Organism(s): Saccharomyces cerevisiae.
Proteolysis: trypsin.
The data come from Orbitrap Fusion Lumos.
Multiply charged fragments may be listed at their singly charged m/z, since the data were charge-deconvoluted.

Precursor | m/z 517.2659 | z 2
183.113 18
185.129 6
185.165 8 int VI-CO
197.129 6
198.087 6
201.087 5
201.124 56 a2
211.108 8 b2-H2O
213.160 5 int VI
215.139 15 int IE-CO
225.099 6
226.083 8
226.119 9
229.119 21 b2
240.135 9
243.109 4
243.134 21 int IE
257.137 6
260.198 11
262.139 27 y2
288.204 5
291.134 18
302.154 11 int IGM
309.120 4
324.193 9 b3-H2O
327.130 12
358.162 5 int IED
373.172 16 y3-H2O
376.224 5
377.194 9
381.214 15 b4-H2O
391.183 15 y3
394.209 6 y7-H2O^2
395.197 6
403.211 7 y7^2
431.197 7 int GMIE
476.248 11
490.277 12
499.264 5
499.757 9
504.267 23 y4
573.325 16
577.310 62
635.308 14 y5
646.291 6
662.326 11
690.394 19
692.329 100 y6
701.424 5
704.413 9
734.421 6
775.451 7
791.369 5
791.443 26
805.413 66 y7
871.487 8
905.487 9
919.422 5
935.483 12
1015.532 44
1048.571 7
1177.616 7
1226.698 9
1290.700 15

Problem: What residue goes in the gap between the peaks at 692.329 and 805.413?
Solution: Observed 113.084, residue mass 113.084, matched to leucine or isoleucine (L/I).

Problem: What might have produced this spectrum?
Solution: EVIGMIEDK, probability 99%

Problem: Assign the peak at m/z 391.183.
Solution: The ion y3 accounts for m/z 391.183: the last 3 residues (EDK), charge 1+.

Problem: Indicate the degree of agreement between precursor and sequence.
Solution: Calculated m/z: 517.2654; error: +1.1 ppm.

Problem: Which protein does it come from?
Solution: Apurinic-apyrimidinic endonuclease 1 (APN1, P22936), residues 176 to 184.

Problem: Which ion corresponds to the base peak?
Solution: The signal at m/z 692.329 is annotated y6: the last 6 residues (GMIEDK), charge 1+.